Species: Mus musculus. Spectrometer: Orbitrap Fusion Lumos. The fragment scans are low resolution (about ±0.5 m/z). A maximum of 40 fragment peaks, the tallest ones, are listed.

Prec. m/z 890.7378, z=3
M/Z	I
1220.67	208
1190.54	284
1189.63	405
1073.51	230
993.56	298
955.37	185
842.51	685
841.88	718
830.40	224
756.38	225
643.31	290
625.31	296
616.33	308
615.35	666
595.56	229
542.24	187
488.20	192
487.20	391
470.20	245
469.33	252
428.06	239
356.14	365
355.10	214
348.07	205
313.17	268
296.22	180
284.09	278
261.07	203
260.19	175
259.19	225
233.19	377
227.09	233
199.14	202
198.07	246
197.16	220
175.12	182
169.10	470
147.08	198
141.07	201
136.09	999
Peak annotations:
| m/z | ion |
|---|---|
| 136.09 | Imm-Y |
| 141.07 | b2-H3PO4 |
| 147.08 | y1 |
| 198.07 | b3-H3PO4 |
| 296.22 | b3 |
| 356.14 | b5-H3PO4 |
| 542.24 | b7-H3PO4 |
| 595.56 | y10 2+ |
| 615.35 | y5 |
| 616.33 | y5 isotope |
| 643.31 | b8-H3PO4 |
| 830.40 | y7 |
| 955.37 | b11-H3PO4 or b19-H2O 2+ |
| 993.56 | y8 |
| 1189.63 | y10 |
| 1190.54 | y10 isotope |
Top hit: S[Phospho]AGASGETPSQPYPAPVYSQPEELK
Assignment confidence: 0.80
Next best: SAGASGET[Phospho]PSQPYPAPVYSQPEELK (confidence 0.05); SAGAS[Phospho]GETPSQPYPAPVYSQPEELK (confidence 0.05)
From protein: Membrane-associated guanylate kinase, WW and PDZ domain-containing protein 2 (Magi2, Q9WVQ1) | Residues: 259-283 | Taxon: Mus musculus